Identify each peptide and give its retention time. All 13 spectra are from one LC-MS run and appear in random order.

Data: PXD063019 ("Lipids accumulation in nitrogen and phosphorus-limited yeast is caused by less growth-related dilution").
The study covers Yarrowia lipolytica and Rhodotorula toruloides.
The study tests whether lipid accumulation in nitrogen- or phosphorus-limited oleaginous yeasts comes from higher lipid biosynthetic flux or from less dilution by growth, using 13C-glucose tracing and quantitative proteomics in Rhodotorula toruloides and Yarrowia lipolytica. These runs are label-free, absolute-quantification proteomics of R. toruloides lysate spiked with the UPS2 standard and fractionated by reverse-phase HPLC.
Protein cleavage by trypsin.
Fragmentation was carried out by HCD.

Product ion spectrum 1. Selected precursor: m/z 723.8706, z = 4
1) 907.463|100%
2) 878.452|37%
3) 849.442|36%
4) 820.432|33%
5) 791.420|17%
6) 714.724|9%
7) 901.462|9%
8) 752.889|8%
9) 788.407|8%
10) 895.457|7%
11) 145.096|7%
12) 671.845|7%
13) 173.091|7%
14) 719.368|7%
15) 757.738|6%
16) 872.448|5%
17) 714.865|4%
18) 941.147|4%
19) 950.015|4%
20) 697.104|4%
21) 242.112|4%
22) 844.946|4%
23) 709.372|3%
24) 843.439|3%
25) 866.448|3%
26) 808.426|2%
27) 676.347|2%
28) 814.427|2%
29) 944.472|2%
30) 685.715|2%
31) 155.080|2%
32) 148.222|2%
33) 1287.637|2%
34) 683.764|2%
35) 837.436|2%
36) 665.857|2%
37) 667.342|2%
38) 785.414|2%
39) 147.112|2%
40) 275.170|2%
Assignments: 145.096 [a2], 147.112 [y1], 155.080 [b2-H2O], 173.091 [b2], 242.112 [b3-H2O], 275.170 [y3], 665.857 [y14^2+], 685.715 [y21^3+], 709.372 [y15^2+], 714.724 [y22^3+], 719.368 [precursor-H2O^4+], 752.889 [y16^2+], 757.738 [y23^3+], 788.407 [y17^2+], 791.420 [y24^3+], 820.432 [y25^3+], 844.946 [y18^2+], 849.442 [y26^3+], 872.448 [y10-NH3], 878.452 [y27^3+], 907.463 [y28^3+], 941.147 [y29^3+], 950.015 [y20^2+]
ID: ATSSSSTESRPILASSTSRPTQGGTGIGAK
Confidence: high
Other possibilities: none close
Recorded at 33.6 min

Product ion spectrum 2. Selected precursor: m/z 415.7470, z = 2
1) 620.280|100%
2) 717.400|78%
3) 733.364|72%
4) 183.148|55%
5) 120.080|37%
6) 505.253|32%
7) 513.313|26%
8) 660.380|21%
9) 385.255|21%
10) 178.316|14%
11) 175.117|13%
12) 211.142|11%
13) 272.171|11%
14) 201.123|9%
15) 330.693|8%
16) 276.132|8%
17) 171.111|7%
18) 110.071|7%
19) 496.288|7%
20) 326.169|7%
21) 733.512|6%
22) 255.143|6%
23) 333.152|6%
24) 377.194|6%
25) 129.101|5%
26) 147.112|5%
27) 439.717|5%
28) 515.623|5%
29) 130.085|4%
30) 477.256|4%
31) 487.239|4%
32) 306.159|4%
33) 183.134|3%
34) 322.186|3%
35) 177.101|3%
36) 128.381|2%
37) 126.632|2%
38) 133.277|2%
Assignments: 120.080 [Imm-F], 171.111 [b2], 175.117 [y1], 255.143 [y2-NH3], 272.171 [y2], 330.693 [y5^2+], 333.152 [int(GFQ)], 385.255 [y3], 496.288 [y4-NH3], 513.313 [y4], 660.380 [y5], 717.400 [y6]
ID: LGFQLPR
Confidence: high
Other possibilities: none close
Recorded at 59.2 min

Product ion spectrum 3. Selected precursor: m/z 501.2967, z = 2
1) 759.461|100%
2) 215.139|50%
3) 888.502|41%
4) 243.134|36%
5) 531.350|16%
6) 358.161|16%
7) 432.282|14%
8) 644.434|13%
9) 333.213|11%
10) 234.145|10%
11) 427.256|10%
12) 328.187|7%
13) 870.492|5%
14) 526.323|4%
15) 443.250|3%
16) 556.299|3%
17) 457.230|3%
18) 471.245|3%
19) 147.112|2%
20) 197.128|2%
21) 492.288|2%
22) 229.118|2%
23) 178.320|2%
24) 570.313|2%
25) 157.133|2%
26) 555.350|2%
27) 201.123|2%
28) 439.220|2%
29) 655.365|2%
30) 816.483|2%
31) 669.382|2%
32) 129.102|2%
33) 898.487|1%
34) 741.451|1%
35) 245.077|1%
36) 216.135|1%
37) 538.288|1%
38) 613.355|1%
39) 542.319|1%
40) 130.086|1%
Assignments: 129.102 [y1-H2O], 130.086 [y1-NH3], 147.112 [y1], 201.123 [int(DL-CO)], 215.139 [a2], 216.135 [y2-H2O], 229.118 [int(DL)], 234.145 [y2], 243.134 [b2], 245.077 [int(ED)], 328.187 [int(DLV)], 333.213 [y3], 358.161 [b3], 427.256 [int(DLVV)], 432.282 [y4], 443.250 [a4], 457.230 [int(EDLV)], 471.245 [b4], 492.288 [precursor-H2O^2+], 531.350 [y5], 542.319 [a5], 570.313 [b5], 644.434 [y6], 669.382 [b6], 741.451 [y7-H2O], 759.461 [y7], 870.492 [y8-H2O], 888.502 [y8]
ID: LEDLVVVSK
Confidence: high
Other possibilities: none close
Recorded at 51.1 min

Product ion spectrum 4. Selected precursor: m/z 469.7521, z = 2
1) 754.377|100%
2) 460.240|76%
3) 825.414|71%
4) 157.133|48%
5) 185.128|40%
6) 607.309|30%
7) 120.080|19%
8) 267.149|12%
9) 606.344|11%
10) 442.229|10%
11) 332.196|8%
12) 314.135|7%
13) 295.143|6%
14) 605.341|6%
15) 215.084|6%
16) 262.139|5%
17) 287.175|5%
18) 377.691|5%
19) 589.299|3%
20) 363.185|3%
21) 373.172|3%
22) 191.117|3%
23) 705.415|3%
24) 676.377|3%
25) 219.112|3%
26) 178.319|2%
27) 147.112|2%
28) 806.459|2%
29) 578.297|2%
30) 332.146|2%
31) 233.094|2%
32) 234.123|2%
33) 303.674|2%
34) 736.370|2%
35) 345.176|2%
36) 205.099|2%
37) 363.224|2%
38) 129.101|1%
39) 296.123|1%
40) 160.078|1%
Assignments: 120.080 [Imm-F], 129.101 [y1-H2O], 147.112 [y1], 157.133 [a2], 185.128 [b2], 191.117 [int(AF-CO)], 219.112 [int(AF)], 262.139 [y2], 267.149 [int(FF-CO)], 295.143 [int(FF)], 296.123 [int(PTD-H2O)], 314.135 [int(PTD)], 332.196 [b3], 345.176 [y3-H2O], 363.185 [y3], 377.691 [y6^2+], 442.229 [y4-H2O], 460.240 [y4], 589.299 [y5-H2O], 607.309 [y5], 736.370 [y6-H2O], 754.377 [y6], 825.414 [y7]
ID: IAFFPTDK
Confidence: high
Other possibilities: none close
Recorded at 59.5 min

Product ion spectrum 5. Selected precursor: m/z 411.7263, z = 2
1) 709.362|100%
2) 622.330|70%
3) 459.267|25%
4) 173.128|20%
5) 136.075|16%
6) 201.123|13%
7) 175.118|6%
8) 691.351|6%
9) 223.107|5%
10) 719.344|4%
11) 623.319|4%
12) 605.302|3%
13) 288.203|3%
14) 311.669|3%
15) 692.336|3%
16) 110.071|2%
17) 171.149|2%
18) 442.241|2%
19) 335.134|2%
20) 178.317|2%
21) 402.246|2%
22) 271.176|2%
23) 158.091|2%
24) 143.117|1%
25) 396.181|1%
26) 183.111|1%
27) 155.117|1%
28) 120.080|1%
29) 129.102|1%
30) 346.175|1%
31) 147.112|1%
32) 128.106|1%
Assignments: 136.075 [Imm-Y], 158.091 [y1-NH3], 173.128 [a2], 175.118 [y1], 183.111 [b2-H2O], 201.123 [b2], 271.176 [y2-NH3], 288.203 [y2], 311.669 [y5^2+], 335.134 [int(YGN)], 346.175 [b3-H2O], 402.246 [y3], 442.241 [y4-NH3], 459.267 [y4], 605.302 [y5-NH3], 622.330 [y5], 691.351 [y6-H2O], 692.336 [y6-NH3], 709.362 [y6]
ID: ISYGNLR
Confidence: high
Other possibilities: none close
Recorded at 33.0 min

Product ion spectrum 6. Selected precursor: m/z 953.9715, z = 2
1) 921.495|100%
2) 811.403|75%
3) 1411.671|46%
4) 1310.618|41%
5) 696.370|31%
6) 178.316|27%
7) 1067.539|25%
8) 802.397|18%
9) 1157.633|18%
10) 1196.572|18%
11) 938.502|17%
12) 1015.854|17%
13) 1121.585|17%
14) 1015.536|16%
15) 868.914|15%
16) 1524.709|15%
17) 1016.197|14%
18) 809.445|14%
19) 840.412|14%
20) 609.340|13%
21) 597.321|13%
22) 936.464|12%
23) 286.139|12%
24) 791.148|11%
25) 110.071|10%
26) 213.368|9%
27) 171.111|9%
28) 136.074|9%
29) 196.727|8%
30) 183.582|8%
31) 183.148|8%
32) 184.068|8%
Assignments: 136.074 [Imm-Y], 171.111 [b2], 286.139 [b3], 597.321 [b6], 609.340 [y5], 696.370 [y6], 802.397 [y14-H2O^2+], 809.445 [y7], 811.403 [y14^2+], 840.412 [b8], 868.914 [y15^2+], 938.502 [y8], 1067.539 [y9], 1196.572 [y10], 1310.618 [y11], 1411.671 [y12]
ID: GLDPLTNEEEISYALSR
Confidence: high
Other possibilities: none close
Recorded at 77.9 min

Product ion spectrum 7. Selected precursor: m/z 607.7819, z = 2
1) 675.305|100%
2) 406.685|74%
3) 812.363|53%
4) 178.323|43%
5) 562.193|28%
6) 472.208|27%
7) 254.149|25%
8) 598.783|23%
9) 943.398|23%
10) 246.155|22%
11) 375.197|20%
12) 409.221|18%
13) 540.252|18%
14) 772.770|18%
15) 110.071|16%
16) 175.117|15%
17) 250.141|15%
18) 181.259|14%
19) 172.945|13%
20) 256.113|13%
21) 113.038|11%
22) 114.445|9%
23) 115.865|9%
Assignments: 110.071 [Imm-H], 175.117 [y1], 246.155 [y2], 254.149 [b3-H2O], 375.197 [y3], 406.685 [y8^2+], 472.208 [y9^2+], 540.252 [b5], 598.783 [precursor-H2O^2+], 675.305 [y7], 812.363 [y8], 943.398 [y9]
ID: ASLMHGGADEAR
Confidence: high
Other possibilities: none close
Recorded at 19.8 min

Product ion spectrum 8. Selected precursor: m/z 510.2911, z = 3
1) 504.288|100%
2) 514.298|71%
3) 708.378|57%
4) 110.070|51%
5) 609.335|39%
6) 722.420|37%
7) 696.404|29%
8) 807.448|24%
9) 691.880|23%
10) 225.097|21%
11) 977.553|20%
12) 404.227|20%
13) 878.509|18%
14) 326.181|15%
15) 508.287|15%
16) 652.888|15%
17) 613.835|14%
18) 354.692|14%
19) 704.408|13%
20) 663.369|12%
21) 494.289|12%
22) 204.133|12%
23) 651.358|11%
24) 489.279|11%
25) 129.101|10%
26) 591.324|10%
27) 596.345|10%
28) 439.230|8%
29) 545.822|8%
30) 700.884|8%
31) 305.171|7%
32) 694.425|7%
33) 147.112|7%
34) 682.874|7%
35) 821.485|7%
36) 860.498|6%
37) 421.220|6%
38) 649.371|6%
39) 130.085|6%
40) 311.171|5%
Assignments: 110.070 [Imm-H], 129.101 [y1-H2O], 130.085 [y1-NH3], 147.112 [y1], 204.133 [y2], 225.097 [b2], 305.171 [b6^2+], 311.171 [int(PNV)], 326.181 [y6^2+], 354.692 [y7^2+], 404.227 [y8^2+], 421.220 [b4-H2O], 439.230 [b4], 489.279 [y10^2+], 504.288 [precursor-H2O^3+], 508.287 [b10^2+], 514.298 [y5], 545.822 [y11^2+], 591.324 [b6-H2O], 596.345 [y12^2+], 609.335 [b6], 613.835 [b12^2+], 651.358 [y6], 652.888 [y13^2+], 663.369 [b13^2+], 682.874 [b14-H2O^2+], 691.880 [b14^2+], 694.425 [a7], 696.404 [y14^2+], 704.408 [b7-H2O], 708.378 [y7], 722.420 [b7], 807.448 [y8], 821.485 [b8], 860.498 [b9-H2O], 878.509 [b9], 977.553 [y10]
ID: HSLTIGLVGHPNVGK
Confidence: high
Other possibilities: none close
Recorded at 45.1 min

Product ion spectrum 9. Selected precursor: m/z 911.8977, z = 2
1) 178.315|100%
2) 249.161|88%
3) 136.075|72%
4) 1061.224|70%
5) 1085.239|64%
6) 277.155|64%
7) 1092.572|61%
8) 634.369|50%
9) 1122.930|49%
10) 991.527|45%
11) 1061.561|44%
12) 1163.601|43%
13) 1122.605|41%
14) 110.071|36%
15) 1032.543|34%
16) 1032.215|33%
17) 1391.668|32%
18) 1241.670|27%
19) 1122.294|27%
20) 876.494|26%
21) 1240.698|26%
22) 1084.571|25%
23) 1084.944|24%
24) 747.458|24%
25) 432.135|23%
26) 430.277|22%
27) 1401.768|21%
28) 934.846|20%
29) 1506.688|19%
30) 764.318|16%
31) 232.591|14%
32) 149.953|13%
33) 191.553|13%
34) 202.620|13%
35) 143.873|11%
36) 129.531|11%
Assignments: 430.277 [y4], 432.135 [b4], 634.369 [y6], 747.458 [y7], 876.494 [y8], 991.527 [y9], 1092.572 [y10], 1163.601 [y11], 1391.668 [y12], 1506.688 [y13]
ID: DSNDC[+125.0477]ATDELGFGVVR
Confidence: high
Other possibilities: none close
Recorded at 74.2 min

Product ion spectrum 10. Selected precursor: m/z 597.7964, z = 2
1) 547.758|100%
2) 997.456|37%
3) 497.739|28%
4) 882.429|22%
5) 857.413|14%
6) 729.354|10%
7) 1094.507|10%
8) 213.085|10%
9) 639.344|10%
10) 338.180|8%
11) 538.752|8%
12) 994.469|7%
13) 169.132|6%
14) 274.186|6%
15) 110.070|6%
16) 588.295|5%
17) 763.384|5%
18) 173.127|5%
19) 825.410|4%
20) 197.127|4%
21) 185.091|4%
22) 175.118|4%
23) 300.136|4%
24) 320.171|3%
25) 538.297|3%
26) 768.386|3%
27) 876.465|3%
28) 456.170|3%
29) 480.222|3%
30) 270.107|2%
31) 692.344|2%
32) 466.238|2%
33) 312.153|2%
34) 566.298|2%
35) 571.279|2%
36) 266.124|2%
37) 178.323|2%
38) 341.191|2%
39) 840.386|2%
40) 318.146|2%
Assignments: 110.070 [Imm-H], 173.127 [a2], 175.118 [y1], 274.186 [y2], 320.171 [b3-H2O], 338.180 [b3], 466.238 [b4], 497.739 [y7^2+], 729.354 [y5], 840.386 [y6-NH3], 857.413 [y6], 994.469 [y7]
ID: SIHQYYEVR
Confidence: high
Other possibilities: none close
Likely co-fragmented peptide: VPDGGETTVYR (2+, m/z 597.29): 197.127 [b2], 312.153 [b3], 538.297 [y4], 639.344 [y5], 768.386 [y6], 825.410 [y7], 882.429 [y8], 997.456 [y9], 1094.507 [y10]
Recorded at 28.6 min

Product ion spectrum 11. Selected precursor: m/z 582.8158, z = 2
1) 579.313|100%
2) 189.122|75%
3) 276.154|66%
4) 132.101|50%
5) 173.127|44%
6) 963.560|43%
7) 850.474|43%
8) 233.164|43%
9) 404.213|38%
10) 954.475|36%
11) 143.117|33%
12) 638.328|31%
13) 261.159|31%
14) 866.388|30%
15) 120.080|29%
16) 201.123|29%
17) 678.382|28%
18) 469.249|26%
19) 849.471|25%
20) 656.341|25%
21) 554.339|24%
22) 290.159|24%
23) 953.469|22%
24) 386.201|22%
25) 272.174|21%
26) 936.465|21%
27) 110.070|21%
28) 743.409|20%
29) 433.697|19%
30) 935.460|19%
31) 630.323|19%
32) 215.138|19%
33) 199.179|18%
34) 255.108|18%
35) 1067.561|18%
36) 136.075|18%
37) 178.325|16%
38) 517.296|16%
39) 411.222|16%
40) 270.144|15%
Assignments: 120.080 [Imm-F], 132.101 [y1], 189.122 [y2], 233.164 [a2], 261.159 [b2], 276.154 [y3], 386.201 [y5-H2O], 404.213 [y5], 517.296 [y6], 630.323 [b6-H2O], 743.409 [b7-H2O]
ID: LFASQTIGASGL
Confidence: high
Other possibilities: none close
Recorded at 70.6 min

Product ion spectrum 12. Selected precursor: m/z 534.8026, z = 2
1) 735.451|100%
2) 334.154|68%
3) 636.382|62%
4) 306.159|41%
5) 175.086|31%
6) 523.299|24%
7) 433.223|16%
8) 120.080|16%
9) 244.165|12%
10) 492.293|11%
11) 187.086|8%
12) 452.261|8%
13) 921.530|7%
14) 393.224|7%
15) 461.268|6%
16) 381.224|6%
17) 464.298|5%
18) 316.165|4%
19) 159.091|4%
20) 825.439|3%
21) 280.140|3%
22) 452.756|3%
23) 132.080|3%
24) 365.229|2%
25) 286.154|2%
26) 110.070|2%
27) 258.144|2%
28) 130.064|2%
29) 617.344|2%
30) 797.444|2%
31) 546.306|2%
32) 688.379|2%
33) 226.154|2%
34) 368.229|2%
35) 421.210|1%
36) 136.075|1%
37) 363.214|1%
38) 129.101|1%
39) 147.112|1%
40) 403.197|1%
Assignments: 110.070 [Imm-H], 120.080 [Imm-F], 129.101 [y1-H2O], 147.112 [y1], 159.091 [Imm-W], 226.154 [y2-H2O], 244.165 [y2], 280.140 [int(AAH)], 286.154 [int(WV)], 306.159 [a2], 334.154 [b2], 363.214 [y3-H2O], 368.229 [y7^2+], 381.224 [y3], 393.224 [int(LAAH)], 433.223 [b3], 452.261 [y4], 452.756 [y8-NH3^2+], 461.268 [y8^2+], 523.299 [y5], 546.306 [b4], 617.344 [b5], 636.382 [y6], 688.379 [b6], 735.451 [y7], 797.444 [a7], 825.439 [b7], 921.530 [y8]
ID: FWVLAAHPK
Confidence: high
Other possibilities: none close
Recorded at 53.4 min

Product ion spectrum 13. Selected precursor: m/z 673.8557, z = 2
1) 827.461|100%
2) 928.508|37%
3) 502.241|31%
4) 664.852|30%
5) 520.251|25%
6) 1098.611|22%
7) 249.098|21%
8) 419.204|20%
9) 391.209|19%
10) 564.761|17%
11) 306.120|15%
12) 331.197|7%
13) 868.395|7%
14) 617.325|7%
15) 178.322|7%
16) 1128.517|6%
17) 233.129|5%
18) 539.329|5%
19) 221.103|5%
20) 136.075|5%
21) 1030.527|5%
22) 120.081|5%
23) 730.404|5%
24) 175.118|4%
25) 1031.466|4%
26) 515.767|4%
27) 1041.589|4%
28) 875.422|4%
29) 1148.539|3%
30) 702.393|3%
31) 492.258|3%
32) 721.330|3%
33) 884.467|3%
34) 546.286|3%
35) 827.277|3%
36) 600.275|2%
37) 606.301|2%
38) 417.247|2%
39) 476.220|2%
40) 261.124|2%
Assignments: 175.118 [y1], 221.103 [a2], 249.098 [b2], 306.120 [b3], 391.209 [a4], 417.247 [y3], 419.204 [b4], 492.258 [a5], 502.241 [b5-H2O], 520.251 [b5], 546.286 [y4], 600.275 [b6-NH3], 617.325 [y5], 664.852 [precursor-H2O^2+], 730.404 [y6], 827.461 [y7], 928.508 [y8], 1041.589 [y9], 1098.611 [y10]
ID: [-17.0265]-QHGLTPLAEIER
Confidence: high
Other possibilities: none close
Recorded at 62.4 min